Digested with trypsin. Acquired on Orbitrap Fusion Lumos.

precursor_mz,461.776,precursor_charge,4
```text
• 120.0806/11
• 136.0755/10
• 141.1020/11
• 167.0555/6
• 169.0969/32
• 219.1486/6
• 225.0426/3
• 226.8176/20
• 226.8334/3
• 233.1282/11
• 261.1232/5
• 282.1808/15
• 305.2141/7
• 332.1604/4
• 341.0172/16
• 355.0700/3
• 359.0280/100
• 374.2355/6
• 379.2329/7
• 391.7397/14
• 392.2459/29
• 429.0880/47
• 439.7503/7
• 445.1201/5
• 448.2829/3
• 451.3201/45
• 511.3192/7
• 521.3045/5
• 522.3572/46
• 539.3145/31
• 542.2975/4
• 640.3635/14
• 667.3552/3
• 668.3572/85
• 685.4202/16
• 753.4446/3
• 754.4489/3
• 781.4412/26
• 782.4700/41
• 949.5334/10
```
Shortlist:
#1 [TMTpro]-SFELPALPYAK[TMTpro], probability 0.99
Modifications: a TMTpro tag on the N-terminus and a TMTpro tag on K11 | Chemical formula: C76[13C]14H140N14[15N]4O22 | Explained intensity: 68% | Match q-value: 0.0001 | Observed mass: 1843.075 Da | Residues the ladder does not order: P5-A6
Identified fragments: 668.36 b3 | 522.36 y2 | 451.32 y1 | 782.47 y4 | 169.10 internal-PA | 539.31 b2 | 392.25 b1 | 781.44 b4 | 685.42 y3 | 282.18 internal-LPA | 391.74 y4^2 | 640.36 a3 | 233.13 internal-PY-CO | 141.10 internal-PA-CO | 120.08 F immonium | 136.08 Y immonium | 949.53 b6 | 511.32 a2 | 305.21 whole tag | 379.23 internal-PALP | 521.30 b2-H2O | 261.12 internal-PY | 542.30 internal-PALPY | 332.16 internal-PYA | 448.28 y5^2 | 753.44 a4